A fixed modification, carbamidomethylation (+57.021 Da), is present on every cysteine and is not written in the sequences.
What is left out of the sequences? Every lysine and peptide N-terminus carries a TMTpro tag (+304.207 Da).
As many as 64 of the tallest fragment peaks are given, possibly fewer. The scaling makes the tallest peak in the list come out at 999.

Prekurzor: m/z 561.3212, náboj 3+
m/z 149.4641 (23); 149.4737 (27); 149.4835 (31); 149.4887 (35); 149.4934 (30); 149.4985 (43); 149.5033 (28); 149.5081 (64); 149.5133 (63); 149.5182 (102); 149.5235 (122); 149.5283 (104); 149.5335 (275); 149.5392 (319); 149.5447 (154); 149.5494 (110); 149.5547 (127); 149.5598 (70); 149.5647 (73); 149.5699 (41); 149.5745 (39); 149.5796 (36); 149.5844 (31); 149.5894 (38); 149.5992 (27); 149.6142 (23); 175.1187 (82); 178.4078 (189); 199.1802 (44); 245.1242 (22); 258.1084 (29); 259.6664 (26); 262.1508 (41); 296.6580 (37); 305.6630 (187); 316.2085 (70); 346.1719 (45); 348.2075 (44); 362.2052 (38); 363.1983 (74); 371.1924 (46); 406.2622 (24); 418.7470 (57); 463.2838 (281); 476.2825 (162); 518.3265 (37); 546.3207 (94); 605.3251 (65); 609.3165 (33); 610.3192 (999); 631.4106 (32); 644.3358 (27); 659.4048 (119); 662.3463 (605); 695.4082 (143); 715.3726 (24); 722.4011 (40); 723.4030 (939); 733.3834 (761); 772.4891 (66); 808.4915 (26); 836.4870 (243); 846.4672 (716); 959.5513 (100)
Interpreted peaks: 175.12 -> y1; 262.15 -> y2; 363.20 -> y3; 476.28 -> y4; 605.33 -> y5; 662.35 -> y6; 733.38 -> y7; 846.47 -> y8; 959.55 -> y9; 406.26 -> b1; 463.28 -> b2; 610.32 -> b3; 723.40 -> b4; 836.49 -> b5; 245.12 -> y2-NH3; 346.17 -> y3-NH3; 644.34 -> y6-H2O; 715.37 -> y7-H2O; 546.32 -> b3-CH4SO; 659.40 -> b4-CH4SO; 772.49 -> b5-CH4SO; 695.41 -> a4; 808.49 -> a5; 258.11 -> int. AGE; 371.19 -> int. LAGE
Proposed peptide: TGM[Oxidation]ILLAGEITSR
Conf.: 99%
Mods: oxidation on M3
Bond coverage: 12 of 12
Precursor neutral mass: 1680.942 Da
Order taken from the database: none

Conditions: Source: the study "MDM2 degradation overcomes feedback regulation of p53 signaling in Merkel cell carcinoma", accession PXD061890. organism=Homo sapiens. Peptides were generated by digestion with trypsin. Peptides were fragmented with HCD and the spectra were recorded on Orbitrap Fusion Lumos.